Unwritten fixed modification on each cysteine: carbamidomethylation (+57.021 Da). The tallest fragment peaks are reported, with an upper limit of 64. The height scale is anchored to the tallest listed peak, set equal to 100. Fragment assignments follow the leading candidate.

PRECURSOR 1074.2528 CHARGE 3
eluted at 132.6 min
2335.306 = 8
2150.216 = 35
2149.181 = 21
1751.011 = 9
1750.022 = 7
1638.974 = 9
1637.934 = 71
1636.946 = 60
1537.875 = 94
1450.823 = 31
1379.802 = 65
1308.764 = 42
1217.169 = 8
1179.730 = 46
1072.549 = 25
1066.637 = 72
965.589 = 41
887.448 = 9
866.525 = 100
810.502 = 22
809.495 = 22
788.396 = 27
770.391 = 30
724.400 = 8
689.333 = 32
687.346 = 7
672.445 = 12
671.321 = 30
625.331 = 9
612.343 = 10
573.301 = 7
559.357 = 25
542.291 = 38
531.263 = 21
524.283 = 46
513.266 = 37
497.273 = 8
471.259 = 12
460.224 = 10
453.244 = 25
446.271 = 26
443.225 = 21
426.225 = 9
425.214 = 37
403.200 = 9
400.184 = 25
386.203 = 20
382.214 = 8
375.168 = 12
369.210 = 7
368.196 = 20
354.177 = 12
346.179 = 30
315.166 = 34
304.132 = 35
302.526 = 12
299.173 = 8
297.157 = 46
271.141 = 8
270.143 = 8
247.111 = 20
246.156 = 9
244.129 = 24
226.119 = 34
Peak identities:
mz,ion
246.16,y2
446.27,y4
559.36,y5
672.45,y6
809.50,y7
866.53,y8
965.59,y9
1066.64,y10
1179.73,y11
1308.76,y12
1379.80,y13
1450.82,y14
1537.88,y15
1636.95,y16
1750.02,y17
2149.18,y21
1217.17,y24(2+)
244.13,b3
315.17,b4
386.20,b5
443.23,b6
542.29,b7
689.33,b8
788.40,b9
887.45,b10
1072.55,b12
226.12,b3-H2O
297.16,b4-H2O
368.20,b5-H2O
425.21,b6-H2O
524.28,b7-H2O
625.33,b8-CH4SO
671.32,b8-H2O
724.40,b9-CH4SO
770.39,b9-H2O
247.11,int. VM[+15.9949]
270.14,int. APT
299.17,int. AAGV
304.13,int. GVM[+15.9949]
346.18,int. VM[+15.9949]V
375.17,int. AGVM[+15.9949]
400.18,int. PTSN
403.20,int. GVM[+15.9949]V
460.22,int. M[+15.9949]VVN
513.27,int. PTSNI
810.50,y7+i
1751.01,y17+i
Likeliest peptide: AATAAGVM[+15.9949]VVNAPTSNIVSAAELTVGHILSLAR
How sure: near certain
Close rivals: none in contention
Modified residues: oxidation on M8
Elemental formula: C139H238N40O45S
Cleavages seen: 24 of 32
Residues the ladder does not order: A1-T3, N11-A12, P13-N16, S30-L31, A32-R33

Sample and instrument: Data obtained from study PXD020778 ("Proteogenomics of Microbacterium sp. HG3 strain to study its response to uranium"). The biological source of the sample is Microbacterium sp. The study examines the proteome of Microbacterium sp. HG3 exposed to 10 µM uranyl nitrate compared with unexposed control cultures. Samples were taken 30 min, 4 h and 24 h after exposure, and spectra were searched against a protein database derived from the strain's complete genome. Experimental condition: strain: HG3. Protease: trypsin. The mass spectrometer used for acquisition was Q Exactive HF.